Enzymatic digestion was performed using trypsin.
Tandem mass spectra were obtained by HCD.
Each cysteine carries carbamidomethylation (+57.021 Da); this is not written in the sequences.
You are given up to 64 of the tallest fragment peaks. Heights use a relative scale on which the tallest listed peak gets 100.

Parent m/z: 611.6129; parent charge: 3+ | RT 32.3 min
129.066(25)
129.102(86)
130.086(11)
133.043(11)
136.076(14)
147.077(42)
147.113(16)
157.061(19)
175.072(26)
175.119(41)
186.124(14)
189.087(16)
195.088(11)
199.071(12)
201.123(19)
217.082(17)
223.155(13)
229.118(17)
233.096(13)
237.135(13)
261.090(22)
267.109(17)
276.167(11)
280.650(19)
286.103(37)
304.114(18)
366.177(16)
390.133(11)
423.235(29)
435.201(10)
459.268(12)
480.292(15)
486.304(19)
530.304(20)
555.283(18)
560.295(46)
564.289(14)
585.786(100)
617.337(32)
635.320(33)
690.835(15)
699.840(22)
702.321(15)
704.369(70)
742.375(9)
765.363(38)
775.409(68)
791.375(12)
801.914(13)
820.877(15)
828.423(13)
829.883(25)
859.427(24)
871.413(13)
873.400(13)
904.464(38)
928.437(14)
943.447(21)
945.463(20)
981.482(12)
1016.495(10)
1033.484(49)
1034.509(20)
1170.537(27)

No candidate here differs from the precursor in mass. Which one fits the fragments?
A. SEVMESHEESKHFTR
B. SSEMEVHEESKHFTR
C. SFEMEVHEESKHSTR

(B)

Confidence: 0.99
Fragment assignments: y1 at 175.119 | y2 at 276.167 | y3 at 423.235 | y4 at 560.295 | y4²⁺ at 280.650 | y7 at 904.464 | y9²⁺ at 585.786 | y10²⁺ at 635.320 | y11²⁺ at 699.840 | y12²⁺ at 765.363 | y13²⁺ at 829.883 | y14²⁺ at 873.400 | b2 at 175.072 | b3 at 304.114 | y11-H2O²⁺ at 690.835 | y13-H2O²⁺ at 820.877 | b2-H2O at 157.061 | b3-H2O at 286.103 | a2 at 147.077 | int SE-CO at 189.087 | int SE-H2O at 199.071 | int EV-CO at 201.123 | int SE at 217.082 | int EV at 229.118 | int EM-CO at 233.096 | int VH at 237.135 | int EM at 261.090 | int HE at 267.109 | int EVH at 366.177 | int EME at 390.133